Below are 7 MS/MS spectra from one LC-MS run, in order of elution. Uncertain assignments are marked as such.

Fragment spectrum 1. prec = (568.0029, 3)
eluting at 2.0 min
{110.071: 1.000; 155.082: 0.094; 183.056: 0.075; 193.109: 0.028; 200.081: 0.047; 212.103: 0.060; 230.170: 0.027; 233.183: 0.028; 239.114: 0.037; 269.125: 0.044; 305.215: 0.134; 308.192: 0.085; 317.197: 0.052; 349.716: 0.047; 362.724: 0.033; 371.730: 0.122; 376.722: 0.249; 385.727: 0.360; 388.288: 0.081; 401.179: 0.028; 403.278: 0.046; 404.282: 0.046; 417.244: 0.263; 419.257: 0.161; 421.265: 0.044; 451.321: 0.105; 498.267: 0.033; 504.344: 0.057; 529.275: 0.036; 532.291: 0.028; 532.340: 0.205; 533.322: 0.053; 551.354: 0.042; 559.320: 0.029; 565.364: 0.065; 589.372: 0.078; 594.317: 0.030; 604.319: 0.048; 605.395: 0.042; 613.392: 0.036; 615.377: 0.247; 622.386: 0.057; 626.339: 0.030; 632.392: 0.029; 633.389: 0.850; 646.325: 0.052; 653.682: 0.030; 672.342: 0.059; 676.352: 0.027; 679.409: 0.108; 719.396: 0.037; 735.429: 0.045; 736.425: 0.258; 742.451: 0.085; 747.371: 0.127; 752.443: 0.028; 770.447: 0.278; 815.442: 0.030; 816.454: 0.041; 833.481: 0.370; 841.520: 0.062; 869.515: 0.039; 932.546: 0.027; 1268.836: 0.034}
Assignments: none made
Best hit: unidentified

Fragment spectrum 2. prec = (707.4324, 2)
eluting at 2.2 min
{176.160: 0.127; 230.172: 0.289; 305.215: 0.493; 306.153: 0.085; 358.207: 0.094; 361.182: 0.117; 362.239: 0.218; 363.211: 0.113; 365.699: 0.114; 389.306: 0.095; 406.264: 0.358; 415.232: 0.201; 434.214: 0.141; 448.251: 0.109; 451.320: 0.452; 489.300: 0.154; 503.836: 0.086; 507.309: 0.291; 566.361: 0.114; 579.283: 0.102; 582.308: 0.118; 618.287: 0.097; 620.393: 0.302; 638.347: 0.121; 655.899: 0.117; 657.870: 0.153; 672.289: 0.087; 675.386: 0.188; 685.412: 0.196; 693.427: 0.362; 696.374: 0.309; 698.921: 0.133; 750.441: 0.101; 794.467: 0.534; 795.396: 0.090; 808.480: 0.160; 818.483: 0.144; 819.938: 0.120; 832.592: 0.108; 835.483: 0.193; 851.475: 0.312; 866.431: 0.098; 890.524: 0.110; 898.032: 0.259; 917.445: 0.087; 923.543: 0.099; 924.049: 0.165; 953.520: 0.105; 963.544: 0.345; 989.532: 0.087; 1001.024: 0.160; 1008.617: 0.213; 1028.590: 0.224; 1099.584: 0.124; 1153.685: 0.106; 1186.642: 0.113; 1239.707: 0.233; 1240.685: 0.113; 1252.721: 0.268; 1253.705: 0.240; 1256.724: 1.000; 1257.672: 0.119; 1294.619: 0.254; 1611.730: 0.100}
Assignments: none made
Best hit: no reliable match

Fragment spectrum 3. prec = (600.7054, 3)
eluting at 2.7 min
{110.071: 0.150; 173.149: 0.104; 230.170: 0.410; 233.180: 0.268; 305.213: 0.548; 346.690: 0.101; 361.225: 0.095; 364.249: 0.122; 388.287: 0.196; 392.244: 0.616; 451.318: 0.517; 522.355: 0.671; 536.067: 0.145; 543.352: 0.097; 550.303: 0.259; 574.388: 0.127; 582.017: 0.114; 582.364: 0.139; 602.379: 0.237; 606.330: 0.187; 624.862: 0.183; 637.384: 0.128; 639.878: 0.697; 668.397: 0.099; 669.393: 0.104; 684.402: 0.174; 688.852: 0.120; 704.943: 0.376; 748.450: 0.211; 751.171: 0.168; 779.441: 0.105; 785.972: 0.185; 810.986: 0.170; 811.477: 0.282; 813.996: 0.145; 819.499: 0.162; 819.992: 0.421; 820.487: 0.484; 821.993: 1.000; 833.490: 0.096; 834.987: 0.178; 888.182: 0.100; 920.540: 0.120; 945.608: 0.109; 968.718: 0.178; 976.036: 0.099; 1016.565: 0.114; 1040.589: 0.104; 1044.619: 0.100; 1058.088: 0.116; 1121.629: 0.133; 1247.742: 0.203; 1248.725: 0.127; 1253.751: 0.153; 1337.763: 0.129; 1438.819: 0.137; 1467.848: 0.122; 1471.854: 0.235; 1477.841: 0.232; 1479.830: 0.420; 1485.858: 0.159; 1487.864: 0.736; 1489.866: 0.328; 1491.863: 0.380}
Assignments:
mz,ion
451.32,y(1) +K[TMTpro]
522.36,y(2) +A
637.38,y(3) +D
704.94,y(7)^2+
392.24,b(1) +[TMTpro]-S
602.38,b(3) +PL
582.36,b(5)^2+ +K[TMTpro]E
639.88,b(6)^2+ +D
364.25,a(1)
574.39,a(3)
305.21,tag ion
Best hit: [TMTpro]-SPLK[TMTpro]EDAK[TMTpro] (prob. 0.65)

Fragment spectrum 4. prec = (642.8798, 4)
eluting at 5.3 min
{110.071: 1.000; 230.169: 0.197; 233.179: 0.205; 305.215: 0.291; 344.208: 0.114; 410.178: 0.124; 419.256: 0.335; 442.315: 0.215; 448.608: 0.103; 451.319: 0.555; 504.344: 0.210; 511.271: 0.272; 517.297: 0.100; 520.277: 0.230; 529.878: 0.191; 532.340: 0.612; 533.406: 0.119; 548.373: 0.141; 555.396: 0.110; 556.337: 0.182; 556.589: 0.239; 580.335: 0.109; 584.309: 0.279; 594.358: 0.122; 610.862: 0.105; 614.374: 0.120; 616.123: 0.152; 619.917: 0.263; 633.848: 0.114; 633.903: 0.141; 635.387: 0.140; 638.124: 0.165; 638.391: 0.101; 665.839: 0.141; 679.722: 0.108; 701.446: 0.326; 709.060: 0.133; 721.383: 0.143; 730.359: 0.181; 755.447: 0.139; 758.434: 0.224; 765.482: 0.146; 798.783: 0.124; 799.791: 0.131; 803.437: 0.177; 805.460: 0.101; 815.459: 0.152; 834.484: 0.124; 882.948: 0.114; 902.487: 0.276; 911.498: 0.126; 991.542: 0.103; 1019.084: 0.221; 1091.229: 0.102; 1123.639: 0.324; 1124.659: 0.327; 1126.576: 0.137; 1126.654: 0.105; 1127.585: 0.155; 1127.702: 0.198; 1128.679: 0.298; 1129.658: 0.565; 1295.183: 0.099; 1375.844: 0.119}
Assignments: none made
Best hit: none found

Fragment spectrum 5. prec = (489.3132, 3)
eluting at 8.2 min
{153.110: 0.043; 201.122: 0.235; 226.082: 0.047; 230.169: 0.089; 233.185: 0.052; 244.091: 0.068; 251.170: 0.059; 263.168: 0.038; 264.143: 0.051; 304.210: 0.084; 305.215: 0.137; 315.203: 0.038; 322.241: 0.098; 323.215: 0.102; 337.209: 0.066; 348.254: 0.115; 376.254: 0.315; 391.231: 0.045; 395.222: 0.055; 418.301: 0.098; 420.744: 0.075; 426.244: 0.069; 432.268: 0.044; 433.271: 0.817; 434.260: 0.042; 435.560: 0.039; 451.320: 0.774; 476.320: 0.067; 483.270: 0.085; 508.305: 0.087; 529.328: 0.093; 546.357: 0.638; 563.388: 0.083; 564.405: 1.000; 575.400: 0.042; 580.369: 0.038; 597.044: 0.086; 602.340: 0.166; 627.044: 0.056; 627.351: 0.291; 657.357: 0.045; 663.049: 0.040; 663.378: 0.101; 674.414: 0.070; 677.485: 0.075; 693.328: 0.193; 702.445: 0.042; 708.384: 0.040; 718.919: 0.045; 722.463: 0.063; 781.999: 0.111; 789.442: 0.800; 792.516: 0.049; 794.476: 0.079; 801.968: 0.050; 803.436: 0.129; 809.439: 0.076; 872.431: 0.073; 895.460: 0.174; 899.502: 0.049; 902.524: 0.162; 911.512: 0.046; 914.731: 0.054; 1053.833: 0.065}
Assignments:
mz,ion
451.32,y(1) +K[TMTpro]
564.41,y(2) +L
677.49,y(3) +I
792.52,y(4) +D
433.27,b(1) +[TMTpro]-Q
546.36,b(2) +L
674.41,b(3) +Q
789.44,b(4) +D
902.52,b(5) +I
529.33,b(2)-NH3
244.09,internal QD
305.22,tag ion
Best hit: [TMTpro]-QLQDILK[TMTpro] (prob. 0.95)
Molecular formula: C54[13C]14H118N12[15N]4O18; Protein match: Protein rogdi homolog (ROGDI, Q9GZN7); Order not shown by the fragments: none

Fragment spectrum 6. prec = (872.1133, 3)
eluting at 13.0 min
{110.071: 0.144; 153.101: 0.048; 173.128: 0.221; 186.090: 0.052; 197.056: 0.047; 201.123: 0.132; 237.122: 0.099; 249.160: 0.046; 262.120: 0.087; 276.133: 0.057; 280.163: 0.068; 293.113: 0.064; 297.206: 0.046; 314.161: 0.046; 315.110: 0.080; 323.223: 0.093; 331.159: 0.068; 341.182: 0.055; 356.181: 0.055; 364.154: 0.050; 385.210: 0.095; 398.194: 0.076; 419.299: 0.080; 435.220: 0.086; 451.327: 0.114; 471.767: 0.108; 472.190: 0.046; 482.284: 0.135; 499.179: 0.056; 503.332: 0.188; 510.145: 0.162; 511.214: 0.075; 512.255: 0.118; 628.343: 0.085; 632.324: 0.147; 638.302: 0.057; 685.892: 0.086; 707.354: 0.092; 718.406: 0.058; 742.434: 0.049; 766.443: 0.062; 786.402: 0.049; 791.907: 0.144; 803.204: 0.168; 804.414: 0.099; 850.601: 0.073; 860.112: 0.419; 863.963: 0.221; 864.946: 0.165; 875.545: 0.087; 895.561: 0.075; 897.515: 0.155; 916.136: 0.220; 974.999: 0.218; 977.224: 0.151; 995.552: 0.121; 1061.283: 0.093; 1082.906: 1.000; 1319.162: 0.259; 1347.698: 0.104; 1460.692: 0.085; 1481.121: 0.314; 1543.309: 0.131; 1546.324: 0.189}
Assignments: none made
Best hit: unknown

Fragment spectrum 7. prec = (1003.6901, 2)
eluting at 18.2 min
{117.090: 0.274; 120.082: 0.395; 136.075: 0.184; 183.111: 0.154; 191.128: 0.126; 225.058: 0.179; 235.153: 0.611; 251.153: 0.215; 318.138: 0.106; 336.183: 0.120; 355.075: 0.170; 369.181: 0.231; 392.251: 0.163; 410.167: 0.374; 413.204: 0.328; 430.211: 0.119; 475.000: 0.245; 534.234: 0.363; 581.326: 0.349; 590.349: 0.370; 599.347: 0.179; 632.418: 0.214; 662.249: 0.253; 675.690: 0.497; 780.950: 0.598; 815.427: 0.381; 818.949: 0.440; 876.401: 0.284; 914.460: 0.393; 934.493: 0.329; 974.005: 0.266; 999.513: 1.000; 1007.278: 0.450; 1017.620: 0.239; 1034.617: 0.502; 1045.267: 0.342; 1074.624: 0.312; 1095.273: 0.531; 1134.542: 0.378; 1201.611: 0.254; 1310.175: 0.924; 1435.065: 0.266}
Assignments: none made
Best hit: unassigned

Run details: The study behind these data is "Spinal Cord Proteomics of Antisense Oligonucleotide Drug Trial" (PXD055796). The sample was taken from Homo sapiens. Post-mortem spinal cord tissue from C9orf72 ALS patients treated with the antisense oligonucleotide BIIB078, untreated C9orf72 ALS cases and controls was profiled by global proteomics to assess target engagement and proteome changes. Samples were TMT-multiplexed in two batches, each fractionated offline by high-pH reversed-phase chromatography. Sample details: run type: fraction series; material: spinal cord tissue; extract: high-pH reversed-phase peptide fraction; fraction: 05. The digestion used trypsin. Data were collected with HCD fragmentation on Orbitrap Astral.